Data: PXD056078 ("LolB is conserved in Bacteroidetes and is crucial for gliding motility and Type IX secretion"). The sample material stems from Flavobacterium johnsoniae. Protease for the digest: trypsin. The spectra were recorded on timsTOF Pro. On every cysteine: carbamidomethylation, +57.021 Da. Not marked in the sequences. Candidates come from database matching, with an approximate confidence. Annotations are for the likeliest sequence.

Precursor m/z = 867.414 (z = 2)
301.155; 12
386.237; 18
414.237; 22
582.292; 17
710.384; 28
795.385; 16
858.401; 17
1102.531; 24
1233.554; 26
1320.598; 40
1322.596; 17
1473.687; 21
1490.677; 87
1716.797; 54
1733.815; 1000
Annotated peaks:
582.292 y5+
710.384 y6+ +K
1102.531 y9+ +YND
1233.554 y10+ +M
1320.598 y11+ +S
1490.677 y13+ +GI
301.155 b4+
414.237 b5+ +I
795.385 b8+ +SMY
1473.687 y13-NH3+
858.401 p-H2O++
Assignment: SGVGISMYNDKNGYTK, almost certain, 99%
Formula: C74H116N20O26S
Matched intensity: 22%
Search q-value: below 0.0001
Residues the ladder does not order: S1-V3, N9-D10, N12-K16